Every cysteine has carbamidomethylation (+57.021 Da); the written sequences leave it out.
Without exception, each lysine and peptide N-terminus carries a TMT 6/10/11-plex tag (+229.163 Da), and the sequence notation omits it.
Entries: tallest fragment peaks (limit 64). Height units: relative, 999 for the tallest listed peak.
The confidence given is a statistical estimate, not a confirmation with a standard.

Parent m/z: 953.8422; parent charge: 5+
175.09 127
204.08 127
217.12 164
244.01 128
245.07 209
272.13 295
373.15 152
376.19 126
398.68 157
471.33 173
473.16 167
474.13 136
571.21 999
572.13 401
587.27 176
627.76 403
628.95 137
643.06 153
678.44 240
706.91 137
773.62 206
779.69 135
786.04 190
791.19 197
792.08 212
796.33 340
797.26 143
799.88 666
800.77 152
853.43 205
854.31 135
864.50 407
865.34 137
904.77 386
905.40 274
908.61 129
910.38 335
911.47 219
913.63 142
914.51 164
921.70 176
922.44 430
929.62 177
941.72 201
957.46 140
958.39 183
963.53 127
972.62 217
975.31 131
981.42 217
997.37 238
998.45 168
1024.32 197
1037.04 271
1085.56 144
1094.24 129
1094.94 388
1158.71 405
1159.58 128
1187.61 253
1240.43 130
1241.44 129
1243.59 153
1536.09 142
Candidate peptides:
1. KWPAPTDTGGEEDTEDQGLT(ph)GDEAEPFLDQSGGPGAPTTPR [low]
2. KWPAPTDTGGEEDTEDQGLTGDEAEPFLDQS(ph)GGPGAPTTPR [low]
3. KWPAPTDTGGEEDT(ph)EDQGLTGDEAEPFLDQSGGPGAPTTPR [very low]
Observed mass: 4764.175 Da
Peak annotations (best match): 571.21 is y5, 799.88 is b11(2+), 922.44 is b13(2+), 864.50 is b12(2+), 1158.71 is b17(2+), 627.76 is b7(2+), 572.13 is y5 13C, 1094.94 is b16(2+), 796.33 is y8, 910.38 is y10, 272.13 is y2, 1037.04 is b15(2+), 678.44 is b8(2+), 997.37 is y11, 911.47 is y10 13C, 972.62 is b14(2+), 853.43 is y9, 587.27 is b1, 471.33 is b4(2+), 998.45 is y11 13C, 398.68 is y8(2+), 1243.59 is b19(2+), 373.15 is y3, 797.26 is y8 13C, 706.91 is b9(2+), 854.31 is y9 13C, 1240.43 is y13, 175.09 is y1

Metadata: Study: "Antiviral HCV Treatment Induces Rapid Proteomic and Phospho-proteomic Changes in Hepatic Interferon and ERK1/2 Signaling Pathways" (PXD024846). Sample from Homo sapiens. Experimental condition: material: liver biopsy; clinical group: chronic hepatitis C virus infection; treatment: before and after direct-acting antiviral therapy mixed in TMT plex. The data come from Orbitrap Fusion. Low-resolution MS/MS; allow 0.5 m/z on fragment masses.